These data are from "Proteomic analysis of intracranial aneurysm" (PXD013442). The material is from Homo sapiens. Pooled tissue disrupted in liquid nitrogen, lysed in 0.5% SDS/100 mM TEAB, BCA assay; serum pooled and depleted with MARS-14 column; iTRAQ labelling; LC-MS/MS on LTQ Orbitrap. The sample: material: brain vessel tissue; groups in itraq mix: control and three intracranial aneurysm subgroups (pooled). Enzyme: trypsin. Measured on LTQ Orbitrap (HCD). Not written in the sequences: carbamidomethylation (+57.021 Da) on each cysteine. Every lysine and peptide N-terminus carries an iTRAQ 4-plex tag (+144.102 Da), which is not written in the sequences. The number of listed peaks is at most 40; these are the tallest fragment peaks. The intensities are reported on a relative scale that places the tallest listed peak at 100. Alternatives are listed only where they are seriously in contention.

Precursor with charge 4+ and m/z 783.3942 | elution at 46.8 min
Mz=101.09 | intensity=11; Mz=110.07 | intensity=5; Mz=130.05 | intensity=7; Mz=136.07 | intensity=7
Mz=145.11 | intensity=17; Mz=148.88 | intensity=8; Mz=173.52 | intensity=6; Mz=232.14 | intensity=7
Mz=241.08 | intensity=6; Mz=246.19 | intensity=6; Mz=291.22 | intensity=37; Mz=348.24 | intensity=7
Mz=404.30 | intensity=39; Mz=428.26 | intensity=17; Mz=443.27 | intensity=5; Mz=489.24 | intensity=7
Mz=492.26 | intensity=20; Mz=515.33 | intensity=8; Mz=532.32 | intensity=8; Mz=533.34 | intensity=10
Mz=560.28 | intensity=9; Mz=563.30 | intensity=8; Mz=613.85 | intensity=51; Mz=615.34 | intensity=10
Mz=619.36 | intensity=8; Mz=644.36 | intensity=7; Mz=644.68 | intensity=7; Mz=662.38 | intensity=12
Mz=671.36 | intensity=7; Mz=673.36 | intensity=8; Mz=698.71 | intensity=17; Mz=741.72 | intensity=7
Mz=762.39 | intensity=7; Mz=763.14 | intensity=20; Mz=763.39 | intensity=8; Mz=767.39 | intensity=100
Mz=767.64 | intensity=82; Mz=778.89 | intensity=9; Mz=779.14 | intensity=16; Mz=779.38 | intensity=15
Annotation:
291.22 → y1
404.30 → y2
533.34 → y3
662.38 → y4
613.85 → y7^2+
671.36 → y8^2+
615.34 → y11^3+
644.36 → y12^3+
698.71 → y13^3+
741.72 → y14^3+
232.14 → b1
492.26 → b3
563.30 → b4
779.38 → b6
515.33 → y3-18
428.26 → b3-64
767.39 → prec-64^4+
778.89 → prec-18^4+
779.14 → prec-17^4+
136.07 → imm. Y
145.11 → tag ion
767.64 → prec-64^4+ M+1
Peptide call: SLM(+15.99)ASEEEYSTKEDKYEEEIK (almost certain)
PTMs: oxidation on M3
Chemical formula: C124[13C]12H216N28[15N]4O49S
Mass error: +2.5 ppm
Intensity explained: 78%
Backbone bonds with an ion: 14 of 20
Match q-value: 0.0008
Order not shown by the fragments: L2-M3, S5-E6, T11-E13, K15-E17